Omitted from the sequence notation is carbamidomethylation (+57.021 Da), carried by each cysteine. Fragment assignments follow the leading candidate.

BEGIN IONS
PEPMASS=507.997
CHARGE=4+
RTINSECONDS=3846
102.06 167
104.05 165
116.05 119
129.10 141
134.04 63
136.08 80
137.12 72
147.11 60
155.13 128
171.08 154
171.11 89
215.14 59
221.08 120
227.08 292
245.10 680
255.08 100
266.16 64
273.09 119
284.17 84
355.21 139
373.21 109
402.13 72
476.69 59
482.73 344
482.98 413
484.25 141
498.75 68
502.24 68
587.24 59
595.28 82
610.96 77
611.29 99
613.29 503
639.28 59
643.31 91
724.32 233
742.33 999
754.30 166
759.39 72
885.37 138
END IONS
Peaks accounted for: {"147.11": "y1 +K", "373.21": "y3 +PE", "759.39": "y6 +EEK", "610.96": "y15+++", "643.31": "y16+++ +P", "482.73": "y16++++", "129.10": "y1-H2O", "171.11": "a2", "102.06": "immonium E", "482.98": "y16++++ M+1", "611.29": "y15+++ M+1"}
Top hit: TPLEKEEAEN(deam)QEEKPEK 0.55 or TPLEKEEAENQ(deam)EEKPEK 0.35
The peaks do not settle the modification site.
Protein: Chromodomain-helicase-DNA-binding protein 3 (CHD3, Q12873) | Neutral mass: 2027.959 Da

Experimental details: The sample analysed here came from Homo sapiens. The sample: material: FFPE prostate tissue; extract: whole cell protein extract; method: super-SILAC spike-in, SAX fractionation, Q Exactive. The proteins underwent trypsin digestion. Fragmentation type: HCD.